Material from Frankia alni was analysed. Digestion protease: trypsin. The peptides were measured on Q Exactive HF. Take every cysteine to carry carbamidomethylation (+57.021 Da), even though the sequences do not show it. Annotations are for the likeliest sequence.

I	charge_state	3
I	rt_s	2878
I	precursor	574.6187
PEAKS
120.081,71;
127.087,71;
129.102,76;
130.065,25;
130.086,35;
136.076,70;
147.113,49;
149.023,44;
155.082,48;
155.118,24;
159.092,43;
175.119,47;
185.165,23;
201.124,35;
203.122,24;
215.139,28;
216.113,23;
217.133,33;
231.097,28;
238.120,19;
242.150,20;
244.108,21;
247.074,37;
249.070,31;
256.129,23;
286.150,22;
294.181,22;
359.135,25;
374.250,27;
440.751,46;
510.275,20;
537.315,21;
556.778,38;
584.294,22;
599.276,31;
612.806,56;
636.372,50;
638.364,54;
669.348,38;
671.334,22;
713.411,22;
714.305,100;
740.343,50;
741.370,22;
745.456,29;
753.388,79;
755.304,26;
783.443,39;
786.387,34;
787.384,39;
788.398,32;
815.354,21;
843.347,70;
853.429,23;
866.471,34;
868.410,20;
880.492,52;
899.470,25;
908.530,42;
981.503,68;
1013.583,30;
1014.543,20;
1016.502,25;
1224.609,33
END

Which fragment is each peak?
| m/z | ion |
|---|---|
| 175.119 | y1 +R |
| 374.250 | y3 +AK |
| 537.315 | y4 +Y |
| 638.364 | y5 +T |
| 753.388 | y6 +D |
| 866.471 | y7 +L |
| 981.503 | y8 +D |
| 584.294 | y9(2+) +W |
| 1224.609 | y10 +G |
| 612.806 | y10(2+) |
| 669.348 | y11(2+) +L |
| 155.082 | b2 +GP |
| 256.129 | b3 +T |
| 238.120 | b3-H2O |
| 127.087 | a2 |
| 359.135 | internal GWD |
| 136.076 | imm(Y) |
| 159.092 | imm(W) |

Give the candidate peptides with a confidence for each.
GPTELGWDLDTYAKR [99%]

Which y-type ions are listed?
y1, y3, y4, y5, y6, y7, y8, y9, y10 and y11.

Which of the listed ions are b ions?
b2 and b3.

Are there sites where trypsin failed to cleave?
Yes, 1: after K14.

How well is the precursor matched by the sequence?
The deviation from the calculated m/z of 574.6213 is -4.5 ppm.